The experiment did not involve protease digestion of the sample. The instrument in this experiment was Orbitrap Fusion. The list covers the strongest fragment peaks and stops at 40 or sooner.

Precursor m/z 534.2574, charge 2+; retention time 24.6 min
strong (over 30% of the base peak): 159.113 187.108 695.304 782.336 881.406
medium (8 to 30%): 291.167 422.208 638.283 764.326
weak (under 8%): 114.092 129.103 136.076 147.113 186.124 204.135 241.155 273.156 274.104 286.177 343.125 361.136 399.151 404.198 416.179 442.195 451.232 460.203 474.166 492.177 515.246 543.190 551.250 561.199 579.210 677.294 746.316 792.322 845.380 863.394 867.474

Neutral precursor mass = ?
Applying (m/z − 1.00728) × 2 yields 1066.500 Da.

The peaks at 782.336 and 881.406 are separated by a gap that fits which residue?
Gap of 99.070 observed, consistent with residue mass 99.068 for valine (V).

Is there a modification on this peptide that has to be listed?
No modification to report.

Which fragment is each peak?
{"147.113": "y1 +K", "204.135": "y2 +G", "291.167": "y3 +S", "422.208": "y4 +M", "551.250": "y5 +E", "638.283": "y6 +S", "695.304": "y7 +G", "782.336": "y8 +S", "881.406": "y9 +V", "187.108": "b2 +SV", "286.177": "b3 +V", "129.103": "y1-H2O", "186.124": "y2-H2O", "273.156": "y3-H2O", "404.198": "y4-H2O", "677.294": "y7-H2O", "764.326": "y8-H2O", "863.394": "y9-H2O", "159.113": "a2", "274.104": "internal GSE", "361.136": "internal SGSE"}

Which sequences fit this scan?
- SVVSGSEMSGK [very high, 99%]

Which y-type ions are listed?
y1, y2, y3, y4, y5, y6, y7, y8 and y9.